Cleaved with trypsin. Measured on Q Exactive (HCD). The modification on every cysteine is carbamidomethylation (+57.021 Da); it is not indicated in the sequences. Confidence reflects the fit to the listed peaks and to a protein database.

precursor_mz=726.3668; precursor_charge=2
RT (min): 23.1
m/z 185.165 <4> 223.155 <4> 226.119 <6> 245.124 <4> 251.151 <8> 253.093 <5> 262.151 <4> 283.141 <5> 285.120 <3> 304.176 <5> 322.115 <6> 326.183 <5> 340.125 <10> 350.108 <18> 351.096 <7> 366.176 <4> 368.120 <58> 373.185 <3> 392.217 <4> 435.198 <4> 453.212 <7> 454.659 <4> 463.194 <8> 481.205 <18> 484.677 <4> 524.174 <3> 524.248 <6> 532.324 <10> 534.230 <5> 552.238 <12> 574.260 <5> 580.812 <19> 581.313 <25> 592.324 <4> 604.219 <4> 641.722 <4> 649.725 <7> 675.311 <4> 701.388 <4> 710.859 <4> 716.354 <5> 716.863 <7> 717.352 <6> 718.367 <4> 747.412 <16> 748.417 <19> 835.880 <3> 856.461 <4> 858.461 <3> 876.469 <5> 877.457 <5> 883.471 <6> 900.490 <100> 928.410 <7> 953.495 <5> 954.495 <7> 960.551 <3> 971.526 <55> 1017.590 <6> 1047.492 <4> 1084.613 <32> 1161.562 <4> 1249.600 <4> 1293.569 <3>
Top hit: DN[+0.9840]HLAPGQQTTLR
ID confidence: moderate
Precursor neutral mass: 1450.719 Da
Fragment annotation:
y8	900.490
b3	368.120
y9	971.526
y10	1084.613
b3-H2O	350.108
b4	481.205
b5	552.238
a3	340.125
b4-H2O	463.194
internal HL	251.151
a4	453.212
y9-NH3	954.495
b3-NH3	351.096
y8-NH3	883.471
internal APG	226.119
a5	524.248
internal N[+0.9840]H	253.093
b5-H2O	534.230
b11-NH3²⁺	574.260
internal PGQ	283.141
internal N[+0.9840]HL	366.176
internal HL-CO	223.155